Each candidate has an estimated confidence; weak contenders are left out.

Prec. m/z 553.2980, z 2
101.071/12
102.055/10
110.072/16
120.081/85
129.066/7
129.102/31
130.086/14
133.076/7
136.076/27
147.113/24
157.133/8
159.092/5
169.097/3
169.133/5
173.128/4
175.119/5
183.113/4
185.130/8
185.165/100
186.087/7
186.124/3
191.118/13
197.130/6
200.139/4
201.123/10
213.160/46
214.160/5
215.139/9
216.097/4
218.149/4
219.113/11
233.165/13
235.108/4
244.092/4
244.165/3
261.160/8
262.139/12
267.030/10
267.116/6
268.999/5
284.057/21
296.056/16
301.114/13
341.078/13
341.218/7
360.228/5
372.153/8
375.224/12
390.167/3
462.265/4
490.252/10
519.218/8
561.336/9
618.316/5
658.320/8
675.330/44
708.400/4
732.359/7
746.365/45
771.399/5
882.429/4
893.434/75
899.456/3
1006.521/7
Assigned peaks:
185.165 → a2
120.081 → imm F
893.434 → y8
213.160 → b2
746.365 → y7
675.330 → y6
129.102 → y1-H2O
147.113 → y1
130.086 → y1-NH3
301.114 → internal-GQD
191.118 → internal-FA-CO
233.165 → internal-LF-CO
262.139 → y2
101.071 → imm Q
375.224 → y3
219.113 → internal-FA
490.252 → y4
372.153 → internal-AGQD
261.160 → internal-LF
186.087 → internal-GQ
1006.521 → y9
129.066 → internal-AG
360.228 → b3
244.092 → internal-QD
216.097 → internal-QD-CO
Leading candidate: VLFAGQDIDK (prob. 0.99)
Error: -0.1 ppm
Matched intensity: 68%
Backbone bonds with an ion: 8 of 9
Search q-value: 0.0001
Source protein: Filamin-C isoform X1 (flnca, A0AC58IZ27)
Protein positions: 359-368
Protein's organism: Danio rerio
Observed mass: 1104.581 Da
Residues the ladder does not order: G5-Q6

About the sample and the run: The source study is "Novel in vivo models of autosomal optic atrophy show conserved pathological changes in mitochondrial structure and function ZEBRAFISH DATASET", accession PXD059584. The sample was obtained from Danio rerio. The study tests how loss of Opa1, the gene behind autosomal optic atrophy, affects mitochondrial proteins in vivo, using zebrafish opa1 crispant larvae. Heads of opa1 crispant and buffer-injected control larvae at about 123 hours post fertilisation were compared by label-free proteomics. Sample conditions: material: larval heads. Digest: trypsin. Mass spectrometer: Q Exactive. The peak lists were processed by MaxQuant, which moves fragments of known charge to their 1+ m/z.